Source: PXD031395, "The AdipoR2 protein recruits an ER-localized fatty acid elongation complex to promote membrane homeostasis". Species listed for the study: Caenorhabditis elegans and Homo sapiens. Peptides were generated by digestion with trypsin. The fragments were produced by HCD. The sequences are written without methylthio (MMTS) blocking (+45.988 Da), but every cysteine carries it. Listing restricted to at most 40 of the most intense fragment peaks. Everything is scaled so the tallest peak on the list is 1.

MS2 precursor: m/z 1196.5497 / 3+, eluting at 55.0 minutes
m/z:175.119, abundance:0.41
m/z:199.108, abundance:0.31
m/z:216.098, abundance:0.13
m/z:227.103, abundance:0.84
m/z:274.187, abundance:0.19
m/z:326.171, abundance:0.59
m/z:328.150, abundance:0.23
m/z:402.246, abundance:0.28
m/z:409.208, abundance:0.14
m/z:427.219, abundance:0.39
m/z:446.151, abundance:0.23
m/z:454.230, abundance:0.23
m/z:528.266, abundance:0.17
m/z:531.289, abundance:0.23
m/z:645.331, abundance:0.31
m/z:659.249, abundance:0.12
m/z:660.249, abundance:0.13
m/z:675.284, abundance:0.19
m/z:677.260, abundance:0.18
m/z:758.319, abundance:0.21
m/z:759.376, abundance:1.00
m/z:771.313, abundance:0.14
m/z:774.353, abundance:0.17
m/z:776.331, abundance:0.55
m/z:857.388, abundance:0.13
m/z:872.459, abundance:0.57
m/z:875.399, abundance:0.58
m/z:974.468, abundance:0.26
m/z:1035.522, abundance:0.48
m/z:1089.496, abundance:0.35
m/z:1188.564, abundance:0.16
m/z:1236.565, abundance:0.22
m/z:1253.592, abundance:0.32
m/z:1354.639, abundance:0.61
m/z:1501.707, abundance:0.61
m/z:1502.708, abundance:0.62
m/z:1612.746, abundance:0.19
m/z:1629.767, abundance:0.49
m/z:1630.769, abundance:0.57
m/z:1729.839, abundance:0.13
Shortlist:
#1 TPEVTCVVVDVSQDDPEVQFTW(+31.99)YINNEQVR, 90%
Modifications: dioxidation on W22; Elemental formula: C155H235N39O55S2; Error: +1.1 ppm; Matched intensity: 96%; Backbone bonds with an ion: 22 of 29; Order not shown by the fragments: T1-P2, S12-V18
Peak assignments:
759.376  y6
227.103  internal PE
1502.708  y11 isotope
1501.707  y11
1354.639  y10
326.171  internal PEV
875.399  b8
872.459  y7
1630.769  y12 isotope
776.331  b7
1629.767  y12
1035.522  y8
175.119  y1
427.219  b4
1089.496  b10
1253.592  y9
199.108  b2
645.331  y5
402.246  y3
974.468  b9
531.289  y4
446.151  internal SQDD
454.230  internal PEVQ
328.150  b3
1236.565  y9-NH3
758.319  b7-H2O
675.284  internal PEVTCV
1612.746  y12-NH3
274.187  y2
677.260  b6
528.266  b5
1188.564  b11
409.208  b4-H2O
857.388  b8-H2O
216.098  internal SQ
659.249  b6-H2O